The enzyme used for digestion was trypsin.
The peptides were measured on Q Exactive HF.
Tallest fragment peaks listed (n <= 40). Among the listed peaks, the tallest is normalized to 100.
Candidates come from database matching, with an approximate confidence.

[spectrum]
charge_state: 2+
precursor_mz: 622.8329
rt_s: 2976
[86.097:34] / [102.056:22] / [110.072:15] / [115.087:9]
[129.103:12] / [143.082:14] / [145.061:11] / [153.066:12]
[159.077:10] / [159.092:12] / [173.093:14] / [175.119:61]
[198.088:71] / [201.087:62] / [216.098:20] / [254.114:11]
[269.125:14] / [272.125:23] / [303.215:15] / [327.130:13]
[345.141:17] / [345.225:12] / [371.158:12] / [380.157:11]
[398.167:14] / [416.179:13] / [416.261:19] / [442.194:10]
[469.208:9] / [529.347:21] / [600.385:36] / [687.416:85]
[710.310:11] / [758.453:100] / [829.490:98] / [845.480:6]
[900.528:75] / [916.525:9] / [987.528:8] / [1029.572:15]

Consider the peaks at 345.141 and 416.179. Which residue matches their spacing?
Subtraction gives 71.038, which matches the residue mass of alanine (A) (71.037).

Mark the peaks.
mz,ion
175.119,y1 +R
345.225,y3 +AV
416.261,y4 +A
529.347,y5 +L
600.385,y6 +A
687.416,y7 +S
758.453,y8 +A
829.490,y9 +A
900.528,y10 +A
1029.572,y11 +E
145.061,b2 +GS
216.098,b3 +A
345.141,b4 +E
416.179,b5 +A
198.088,b3-H2O
327.130,b4-H2O
398.167,b5-H2O
469.208,b6-H2O
115.087,int(AA-CO)
143.082,int(AA)
159.077,int(SA)
173.093,int(AE-CO)
201.087,int(AE)
254.114,int(AEA-H2O)
272.125,int(AEA)
86.097,immonium L/I
102.056,immonium E

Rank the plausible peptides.
GSAEAAASALAAVR, 99%

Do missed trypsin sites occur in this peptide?
None.